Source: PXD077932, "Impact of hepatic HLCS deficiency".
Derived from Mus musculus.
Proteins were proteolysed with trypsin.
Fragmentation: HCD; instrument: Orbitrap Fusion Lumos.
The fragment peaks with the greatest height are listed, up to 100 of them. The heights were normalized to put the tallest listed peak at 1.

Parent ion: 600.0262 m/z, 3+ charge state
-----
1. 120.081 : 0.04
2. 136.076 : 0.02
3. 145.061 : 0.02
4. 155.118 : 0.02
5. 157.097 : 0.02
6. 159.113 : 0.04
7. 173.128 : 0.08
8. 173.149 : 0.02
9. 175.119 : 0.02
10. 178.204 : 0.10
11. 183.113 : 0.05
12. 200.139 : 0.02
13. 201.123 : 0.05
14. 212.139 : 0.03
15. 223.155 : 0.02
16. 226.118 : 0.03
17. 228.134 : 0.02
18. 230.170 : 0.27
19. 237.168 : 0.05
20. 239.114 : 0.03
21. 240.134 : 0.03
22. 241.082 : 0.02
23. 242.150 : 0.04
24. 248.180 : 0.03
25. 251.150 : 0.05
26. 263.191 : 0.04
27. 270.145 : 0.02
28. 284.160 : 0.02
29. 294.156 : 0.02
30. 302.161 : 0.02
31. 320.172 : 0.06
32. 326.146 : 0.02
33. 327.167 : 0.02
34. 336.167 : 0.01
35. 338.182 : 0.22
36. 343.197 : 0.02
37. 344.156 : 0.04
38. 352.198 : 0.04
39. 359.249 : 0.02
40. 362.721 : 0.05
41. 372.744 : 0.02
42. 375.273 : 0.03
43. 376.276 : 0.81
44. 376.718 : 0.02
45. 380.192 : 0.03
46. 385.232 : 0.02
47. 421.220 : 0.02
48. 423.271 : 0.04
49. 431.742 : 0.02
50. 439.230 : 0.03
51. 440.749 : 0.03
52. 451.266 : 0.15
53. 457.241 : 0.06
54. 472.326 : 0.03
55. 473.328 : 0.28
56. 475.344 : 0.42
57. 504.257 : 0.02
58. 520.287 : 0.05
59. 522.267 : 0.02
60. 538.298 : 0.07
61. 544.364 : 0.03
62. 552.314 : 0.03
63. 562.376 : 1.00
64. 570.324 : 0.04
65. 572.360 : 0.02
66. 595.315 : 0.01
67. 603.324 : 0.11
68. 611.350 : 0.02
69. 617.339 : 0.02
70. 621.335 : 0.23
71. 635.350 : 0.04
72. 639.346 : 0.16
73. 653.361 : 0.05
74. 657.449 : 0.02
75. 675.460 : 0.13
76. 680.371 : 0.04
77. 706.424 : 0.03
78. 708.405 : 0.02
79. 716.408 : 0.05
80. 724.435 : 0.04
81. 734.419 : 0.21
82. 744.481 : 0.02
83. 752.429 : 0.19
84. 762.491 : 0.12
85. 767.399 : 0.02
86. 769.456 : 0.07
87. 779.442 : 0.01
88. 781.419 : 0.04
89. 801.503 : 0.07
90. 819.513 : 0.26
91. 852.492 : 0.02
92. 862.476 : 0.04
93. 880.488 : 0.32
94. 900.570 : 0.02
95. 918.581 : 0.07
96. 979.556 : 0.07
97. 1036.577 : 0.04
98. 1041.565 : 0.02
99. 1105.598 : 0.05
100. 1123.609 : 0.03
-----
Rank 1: VTHLSTLQVGSLSVK[TMT6plex] [99%]
Chemical formula: C77[13C]4H141N20[15N]O24; Precursor error: +0.3 ppm; Share of listed intensity explained: 76%; Bond coverage: 13 of 14; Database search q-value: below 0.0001; Source protein: Hydroxyacylglutathione hydrolase, mitochondrial (Hagh, Q99KB8); Residues: 138-152; Precursor neutral mass: 1797.057 Da; Stretches of unproven order: V1-T2
Explained peaks: y3 at 562.38, y1 at 376.28, y2 at 475.34, b8 at 880.49, cleaved tag at 230.17, y6 at 819.51, b6-18 at 621.34, b3 at 338.18, b7-18 at 734.42, b7 at 752.43, b6 at 639.35, b4 at 451.27, y4 at 675.46, y5 at 762.49, a2 at 173.13, b5 at 538.30, y7 at 918.58, y6-18 at 801.50, b9 at 979.56, b11-18 at 1105.60, b2-18 at 183.11, b13-18^2+ at 653.36, b5-18 at 520.29, b2 at 201.12, HL internal at 251.15, LQ internal at 242.15, b8-18 at 862.48, THL internal at 352.20, a7 at 724.44, b10 at 1036.58, a4 at 423.27, y3-18 at 544.36, b8^2+ at 440.75, TH internal at 239.11, b11 at 1123.61, THLS internal at 439.23, b7^2+ at 376.72, y7-18 at 900.57, a8 at 852.49, HL-28 internal at 223.16, GS internal at 145.06, b8-18^2+ at 431.74, a6 at 611.35, QV internal at 228.13, QV-28 internal at 200.14, y1-17 at 359.25, y5-18 at 744.48, y4-18 at 657.45, TLQ internal at 343.20, VG internal at 157.10, y5-18^2+ at 372.74